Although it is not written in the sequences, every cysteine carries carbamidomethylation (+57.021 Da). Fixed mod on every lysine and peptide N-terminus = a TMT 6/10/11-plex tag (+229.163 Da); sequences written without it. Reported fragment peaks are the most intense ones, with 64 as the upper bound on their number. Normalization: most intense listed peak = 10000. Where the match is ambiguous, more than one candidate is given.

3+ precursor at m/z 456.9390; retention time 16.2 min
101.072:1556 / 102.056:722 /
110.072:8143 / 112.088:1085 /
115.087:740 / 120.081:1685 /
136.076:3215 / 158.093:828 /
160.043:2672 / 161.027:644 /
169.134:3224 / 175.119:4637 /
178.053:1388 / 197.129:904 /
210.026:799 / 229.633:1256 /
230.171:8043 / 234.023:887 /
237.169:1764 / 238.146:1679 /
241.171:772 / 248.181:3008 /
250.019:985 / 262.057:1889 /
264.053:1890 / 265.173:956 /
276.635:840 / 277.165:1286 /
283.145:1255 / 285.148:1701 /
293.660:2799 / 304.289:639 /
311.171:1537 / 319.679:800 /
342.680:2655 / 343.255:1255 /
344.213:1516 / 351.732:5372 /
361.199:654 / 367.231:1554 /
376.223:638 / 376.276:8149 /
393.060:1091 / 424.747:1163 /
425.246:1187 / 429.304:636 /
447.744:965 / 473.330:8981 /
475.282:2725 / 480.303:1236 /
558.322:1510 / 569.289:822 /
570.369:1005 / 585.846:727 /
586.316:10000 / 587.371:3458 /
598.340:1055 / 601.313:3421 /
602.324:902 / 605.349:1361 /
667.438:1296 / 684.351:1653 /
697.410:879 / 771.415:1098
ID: NNQPVNPK - high, 99%
Mods: only the fixed ones | Calculated mass: 1367.7927 Da | Matched intensity: 35% | Cleavages seen: 5 of 7 | Protein's organism: Rattus norvegicus | Observed mass: 1367.795 Da
Ion assignments:
101.072:1556 immonium Q / 102.056:722 ? /
110.072:8143 ? / 112.088:1085 ? /
115.087:740 ? / 120.081:1685 ? /
136.076:3215 ? / 158.093:828 ? /
160.043:2672 ? / 161.027:644 ? /
169.134:3224 ? / 175.119:4637 ? /
178.053:1388 ? / 197.129:904 ? /
210.026:799 ? / 229.633:1256 ? /
230.171:8043 intact tag / 234.023:887 ? /
237.169:1764 y2++ / 238.146:1679 ? /
241.171:772 ? / 248.181:3008 ? /
250.019:985 ? / 262.057:1889 ? /
264.053:1890 ? / 265.173:956 ? /
276.635:840 ? / 277.165:1286 ? /
283.145:1255 ? / 285.148:1701 ? /
293.660:2799 ? / 304.289:639 ? /
311.171:1537 internal-PVN / 319.679:800 ? /
342.680:2655 ? / 343.255:1255 ? /
344.213:1516 b1 / 351.732:5372 ? /
361.199:654 ? / 367.231:1554 ? /
376.223:638 ? / 376.276:8149 y1 /
393.060:1091 ? / 424.747:1163 ? /
425.246:1187 ? / 429.304:636 ? /
447.744:965 ? / 473.330:8981 y2 /
475.282:2725 ? / 480.303:1236 ? /
558.322:1510 a3 / 569.289:822 b3-NH3 /
570.369:1005 ? / 585.846:727 ? /
586.316:10000 b3 / 587.371:3458 y3 /
598.340:1055 ? / 601.313:3421 ? /
602.324:902 ? / 605.349:1361 ? /
667.438:1296 ? / 684.351:1653 ? /
697.410:879 ? / 771.415:1098 ?

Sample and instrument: Sampled organism(s): Rattus norvegicus. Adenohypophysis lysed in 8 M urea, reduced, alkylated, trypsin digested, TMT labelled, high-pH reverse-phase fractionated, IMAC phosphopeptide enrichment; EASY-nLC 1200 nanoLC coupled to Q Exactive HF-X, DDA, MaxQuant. Conditions of this sample: material: adenohypophysis; multiplexed conditions: negative control and GnRH (gonadorelin) treated. For digestion, trypsin was used. Spectra were acquired by HCD fragmentation.